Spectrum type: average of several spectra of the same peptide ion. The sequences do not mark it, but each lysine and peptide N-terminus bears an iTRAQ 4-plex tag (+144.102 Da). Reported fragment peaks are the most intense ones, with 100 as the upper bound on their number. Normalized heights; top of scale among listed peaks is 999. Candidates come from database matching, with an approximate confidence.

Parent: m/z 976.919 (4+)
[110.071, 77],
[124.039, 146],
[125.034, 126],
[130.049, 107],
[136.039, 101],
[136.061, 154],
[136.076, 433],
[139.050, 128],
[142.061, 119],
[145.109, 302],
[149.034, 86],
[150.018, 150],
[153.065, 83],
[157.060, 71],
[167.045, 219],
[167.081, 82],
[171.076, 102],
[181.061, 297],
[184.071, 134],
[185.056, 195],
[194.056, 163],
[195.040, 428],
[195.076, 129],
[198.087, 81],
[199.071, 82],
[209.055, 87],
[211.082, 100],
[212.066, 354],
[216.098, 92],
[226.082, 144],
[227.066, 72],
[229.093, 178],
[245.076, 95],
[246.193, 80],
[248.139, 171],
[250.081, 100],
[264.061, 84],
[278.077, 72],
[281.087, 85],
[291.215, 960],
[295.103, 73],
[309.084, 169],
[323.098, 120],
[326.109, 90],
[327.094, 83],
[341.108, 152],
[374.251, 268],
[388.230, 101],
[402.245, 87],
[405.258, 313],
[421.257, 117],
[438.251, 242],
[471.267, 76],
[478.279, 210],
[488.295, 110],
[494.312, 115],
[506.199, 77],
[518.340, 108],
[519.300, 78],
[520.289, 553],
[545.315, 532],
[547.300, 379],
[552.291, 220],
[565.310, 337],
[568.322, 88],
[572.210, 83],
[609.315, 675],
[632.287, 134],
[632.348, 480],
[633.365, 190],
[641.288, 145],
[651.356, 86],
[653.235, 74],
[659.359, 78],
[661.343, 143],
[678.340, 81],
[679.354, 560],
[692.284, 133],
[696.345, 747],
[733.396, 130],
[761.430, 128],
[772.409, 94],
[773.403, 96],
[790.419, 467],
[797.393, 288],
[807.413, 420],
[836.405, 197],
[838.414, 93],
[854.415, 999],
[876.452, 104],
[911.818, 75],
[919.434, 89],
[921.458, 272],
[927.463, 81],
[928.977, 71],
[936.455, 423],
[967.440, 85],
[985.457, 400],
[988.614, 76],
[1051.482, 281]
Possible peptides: {"LYGSNQEDETSTNNNM(+15.99)NNNYVNNEMGTSGNM(+15.99)K": 0.85}
PTMs: oxidation on M16 and oxidation on M31 | Theoretical neutral mass: 3903.6462 Da | Backbone bonds with an ion: 15 of 31 | Order not fixed by the main ion series: L1-Y2, E9-E24
Marked peaks: immonium Y 136.076, cleaved tag 145.109, internal TN-H2O 198.087, internal TN 216.098, internal ED-H2O 227.066, internal NN 229.093, internal ED 245.076, y1 291.215, y2-CH4SO 374.251, b2 421.257, y2 438.251, b3 478.279, y3-CH4SO 488.295, internal NNNY 506.199, y4-CH4SO 545.315, b4-H2O 547.300, y3 552.291, b4 565.310, y4 609.315, y5-CH4SO 632.348, a5 651.356, b5-H2O 661.343, y5-H2O 678.340, b5 679.354, y5 696.345, y6-CH4SO 733.396, y7-CH4SO 790.419, y6 797.393, b6 807.413, y7-H2O 836.405, y7 854.415, b7-NH3 919.434, y8-CH4SO 921.458, b7 936.455, y8-H2O 967.440, y8 985.457, b8 1051.482

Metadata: Organism(s): Plasmodium falciparum. The peptide ions were fragmented by HCD.